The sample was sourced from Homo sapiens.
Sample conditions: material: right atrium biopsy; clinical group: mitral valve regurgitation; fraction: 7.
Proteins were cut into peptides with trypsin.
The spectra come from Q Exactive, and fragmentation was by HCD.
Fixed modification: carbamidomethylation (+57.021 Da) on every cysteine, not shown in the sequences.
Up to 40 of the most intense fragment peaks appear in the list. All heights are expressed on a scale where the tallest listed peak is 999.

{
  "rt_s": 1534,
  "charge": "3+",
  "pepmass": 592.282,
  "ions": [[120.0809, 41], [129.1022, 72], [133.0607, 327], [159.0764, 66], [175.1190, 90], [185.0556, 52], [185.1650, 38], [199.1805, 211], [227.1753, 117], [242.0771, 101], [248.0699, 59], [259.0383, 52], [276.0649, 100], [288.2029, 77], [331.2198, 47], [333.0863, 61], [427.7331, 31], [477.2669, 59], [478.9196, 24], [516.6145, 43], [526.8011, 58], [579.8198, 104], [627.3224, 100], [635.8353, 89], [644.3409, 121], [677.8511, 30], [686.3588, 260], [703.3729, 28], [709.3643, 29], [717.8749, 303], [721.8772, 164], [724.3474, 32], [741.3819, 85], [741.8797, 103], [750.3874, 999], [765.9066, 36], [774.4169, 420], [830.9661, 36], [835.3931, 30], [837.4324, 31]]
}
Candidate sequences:
  DCGATW[+31.9898]VVLGHSERR: 90%
Formula: C73H115N25O25S; Cleavages seen: 10 of 14; Protein match: Triosephosphate isomerase (TPI1, P60174); Protein positions: 86-100; Measured neutral mass: 1773.824 Da; Order taken from the database: D1-C2, G10-E13
Annotation: 175.1190 (y1+), 331.2198 (y2+), 741.3819 (y6+), 427.7331 (y7++), 477.2669 (y8++), 526.8011 (y9++), 635.8353 (y10++), 686.3588 (y11++), 721.8772 (y12++), 750.3874 (y13++), 276.0649 (b2+), 333.0863 (b3+), 724.3474 (y6-NH3+), 837.4324 (y7-NH3+), 627.3224 (y10-NH3++), 677.8511 (y11-NH3++), 741.8797 (y13-NH3++), 248.0699 (a2+)